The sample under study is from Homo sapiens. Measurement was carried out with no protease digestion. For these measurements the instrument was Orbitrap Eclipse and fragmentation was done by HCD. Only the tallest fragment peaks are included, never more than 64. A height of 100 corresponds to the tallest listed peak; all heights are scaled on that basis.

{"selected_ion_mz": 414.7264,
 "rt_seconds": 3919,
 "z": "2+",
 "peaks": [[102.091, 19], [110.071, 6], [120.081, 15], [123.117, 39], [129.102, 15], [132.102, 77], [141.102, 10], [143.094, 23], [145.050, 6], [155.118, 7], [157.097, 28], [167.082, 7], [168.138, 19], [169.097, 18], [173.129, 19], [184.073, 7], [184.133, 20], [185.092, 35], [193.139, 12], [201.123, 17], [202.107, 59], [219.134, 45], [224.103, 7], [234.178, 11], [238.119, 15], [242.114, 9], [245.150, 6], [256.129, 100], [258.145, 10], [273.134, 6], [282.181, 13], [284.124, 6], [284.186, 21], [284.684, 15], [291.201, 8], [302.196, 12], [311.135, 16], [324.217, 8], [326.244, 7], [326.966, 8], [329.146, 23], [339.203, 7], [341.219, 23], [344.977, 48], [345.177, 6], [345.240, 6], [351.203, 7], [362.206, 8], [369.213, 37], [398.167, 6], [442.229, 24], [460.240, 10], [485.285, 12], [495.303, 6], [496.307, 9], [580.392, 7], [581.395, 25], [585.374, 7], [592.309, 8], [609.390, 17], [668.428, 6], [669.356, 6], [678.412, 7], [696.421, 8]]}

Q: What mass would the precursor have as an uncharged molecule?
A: The expression (m/z − 1.00728) × 2 evaluates to 827.438 Da.

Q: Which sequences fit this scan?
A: SPALPSGSL (99%)

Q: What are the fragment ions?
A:
132.10,y1
157.10,a2
167.08,b2-H2O
185.09,b2
201.12,y2-H2O
219.13,y2
224.10,internal PSG-H2O
238.12,b3-H2O
242.11,internal PSG
256.13,b3
258.15,y3-H2O
282.18,internal PAL
329.15,internal PSGS
341.22,a4
345.18,y4-H2O
351.20,b4-H2O
369.21,b4
442.23,y5-H2O
460.24,y5
592.31,b7-H2O

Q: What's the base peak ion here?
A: m/z 256.129 is labelled b3, which refers to the first 3 residues (SPA), charge 1+.

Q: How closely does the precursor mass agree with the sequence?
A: Calculation gives m/z 414.7267, hence an error of -0.8 ppm.

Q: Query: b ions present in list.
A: b2, b3 and b4.

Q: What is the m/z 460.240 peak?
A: You are looking at y5 at m/z 460.240, which corresponds to the last 5 residues (PSGSL), charge 1+.